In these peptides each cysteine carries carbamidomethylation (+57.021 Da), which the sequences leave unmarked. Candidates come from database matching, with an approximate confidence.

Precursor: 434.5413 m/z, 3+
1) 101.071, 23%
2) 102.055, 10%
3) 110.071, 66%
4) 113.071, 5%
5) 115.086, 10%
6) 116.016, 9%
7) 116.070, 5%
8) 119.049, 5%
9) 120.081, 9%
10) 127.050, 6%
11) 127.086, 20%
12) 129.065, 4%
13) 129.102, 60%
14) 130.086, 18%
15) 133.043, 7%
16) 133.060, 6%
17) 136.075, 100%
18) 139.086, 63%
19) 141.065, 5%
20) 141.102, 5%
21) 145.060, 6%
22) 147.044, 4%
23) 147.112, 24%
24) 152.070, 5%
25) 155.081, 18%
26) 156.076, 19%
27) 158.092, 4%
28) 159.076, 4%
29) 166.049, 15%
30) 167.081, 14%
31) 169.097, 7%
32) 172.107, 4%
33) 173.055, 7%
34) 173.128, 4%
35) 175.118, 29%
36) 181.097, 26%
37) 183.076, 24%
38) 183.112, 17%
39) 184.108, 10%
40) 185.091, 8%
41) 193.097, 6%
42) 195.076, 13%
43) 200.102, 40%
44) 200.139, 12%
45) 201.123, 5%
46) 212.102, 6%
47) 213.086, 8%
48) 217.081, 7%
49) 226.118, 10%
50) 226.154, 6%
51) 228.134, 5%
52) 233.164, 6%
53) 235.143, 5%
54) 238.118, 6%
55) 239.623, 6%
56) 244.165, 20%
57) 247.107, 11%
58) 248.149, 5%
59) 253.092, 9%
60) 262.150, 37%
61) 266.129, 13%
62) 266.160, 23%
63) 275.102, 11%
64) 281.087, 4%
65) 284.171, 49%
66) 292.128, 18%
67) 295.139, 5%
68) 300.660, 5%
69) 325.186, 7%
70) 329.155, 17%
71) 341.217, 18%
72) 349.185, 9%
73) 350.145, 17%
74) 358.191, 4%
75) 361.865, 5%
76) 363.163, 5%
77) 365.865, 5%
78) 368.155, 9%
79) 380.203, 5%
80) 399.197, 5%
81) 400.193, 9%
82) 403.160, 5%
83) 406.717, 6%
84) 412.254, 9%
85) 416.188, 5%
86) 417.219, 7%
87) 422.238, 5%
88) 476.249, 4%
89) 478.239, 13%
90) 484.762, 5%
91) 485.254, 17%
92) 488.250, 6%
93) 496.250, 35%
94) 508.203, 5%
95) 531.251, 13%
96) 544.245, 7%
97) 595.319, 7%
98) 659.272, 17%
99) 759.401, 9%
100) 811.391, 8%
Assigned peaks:
147.11	y1
284.17	y2
399.20	y3
496.25	y4
595.32	y5
811.39	y7
200.10	b2
363.16	b3
129.10	y1-H2O
130.09	y1-NH3
266.16	y2-H2O
478.24	y4-H2O
239.62	y4-H2O^2
183.08	b2-NH3
172.11	a2
350.15	int PDH
508.20	int YQTD
101.07	Q immonium
110.07	H immonium
136.08	Y immonium
Matches:
1) AQYQTDVPDHK, 99%
Modified residues: none
Monoisotopic mass: 1300.6048 Da
Share of listed intensity explained: 40%
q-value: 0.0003
Protein match: Complement C3 (C3, A6KQR3)
Position in protein: 1280-1290
Taxon: Rattus norvegicus
Observed mass: 1300.602 Da
Cleavage: one end was not made by the enzyme
Order taken from the database: A1-Q2, T5-D6

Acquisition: The sample was taken from Rattus norvegicus. Digestion was done with trypsin.